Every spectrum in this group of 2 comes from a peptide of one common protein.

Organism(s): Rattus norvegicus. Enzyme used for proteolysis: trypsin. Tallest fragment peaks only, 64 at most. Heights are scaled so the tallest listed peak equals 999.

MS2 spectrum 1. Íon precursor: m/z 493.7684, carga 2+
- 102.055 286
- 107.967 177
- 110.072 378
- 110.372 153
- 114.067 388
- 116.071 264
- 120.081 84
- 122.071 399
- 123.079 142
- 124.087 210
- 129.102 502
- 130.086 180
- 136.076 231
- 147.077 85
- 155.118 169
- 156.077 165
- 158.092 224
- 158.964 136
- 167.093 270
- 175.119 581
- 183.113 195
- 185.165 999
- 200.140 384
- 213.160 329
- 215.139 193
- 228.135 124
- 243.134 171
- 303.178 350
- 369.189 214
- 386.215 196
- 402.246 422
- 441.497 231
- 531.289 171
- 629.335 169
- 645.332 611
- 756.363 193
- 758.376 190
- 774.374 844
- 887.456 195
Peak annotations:
175.119,y1 +R
303.178,y3 +GA
402.246,y4 +V
531.289,y5 +E
645.332,y6 +N
774.374,y7 +E
887.456,y8 +L
213.160,b2 +VL
158.092,y1-NH3
756.363,y7-H2O
185.165,a2
215.139,int(LE-CO)
228.135,int(VGA)
243.134,int(LE)
102.055,imm(E)
Putative peptide: VLENEVGAR, probability 99%

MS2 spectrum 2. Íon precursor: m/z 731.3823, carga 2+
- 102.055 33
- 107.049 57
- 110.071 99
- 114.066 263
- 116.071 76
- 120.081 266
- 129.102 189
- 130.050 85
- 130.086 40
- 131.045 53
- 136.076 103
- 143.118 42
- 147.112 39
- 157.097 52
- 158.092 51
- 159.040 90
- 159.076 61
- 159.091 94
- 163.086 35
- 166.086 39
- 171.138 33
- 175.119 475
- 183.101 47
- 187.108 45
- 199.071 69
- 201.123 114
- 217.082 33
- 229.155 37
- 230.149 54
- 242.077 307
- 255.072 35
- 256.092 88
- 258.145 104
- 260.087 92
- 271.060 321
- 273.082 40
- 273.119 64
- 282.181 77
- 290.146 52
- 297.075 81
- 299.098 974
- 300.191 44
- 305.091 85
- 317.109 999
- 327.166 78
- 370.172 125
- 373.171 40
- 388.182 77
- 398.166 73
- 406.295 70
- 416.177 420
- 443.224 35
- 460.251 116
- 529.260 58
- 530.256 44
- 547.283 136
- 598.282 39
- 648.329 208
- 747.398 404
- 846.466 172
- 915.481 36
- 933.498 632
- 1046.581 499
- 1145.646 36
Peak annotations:
175.119,y1 +R
290.146,y2 +D
460.251,y4 +GL
547.283,y5 +S
648.329,y6 +T
747.398,y7 +V
846.466,y8 +V
933.498,y9 +S
1046.581,y10 +I
1145.646,y11 +V
159.040,b1 +[+43.0058]-D
260.087,b2 +T
317.109,b3 +G
416.177,b4 +V
529.260,b5 +I
915.481,b9
158.092,y1-NH3
273.119,y2-NH3
443.224,y4-NH3
530.256,y5-NH3
242.077,b2-H2O
299.098,b3-H2O
398.166,b4-H2O
598.282,b6-H2O
131.045,a1
388.182,a4
129.102,int(GV-CO)
157.097,int(GV)
159.076,int(TG)
187.108,int(SV)
201.123,int(IS)
258.145,int(TGV)
282.181,int(VIS-H2O)
300.191,int(VIS)
373.171,int(SGLD)
Putative peptide: [+43.0058]-DTGVISVVTSGLDR, probability 90%

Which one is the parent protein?
Cadherin-1 (Cdh1, Q9R0T4).

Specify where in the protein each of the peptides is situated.
DTGVISVVTSGLDR (326-339), VLENEVGAR (388-396).

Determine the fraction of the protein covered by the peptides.
They account for 23 of the protein's 886 residues (3%).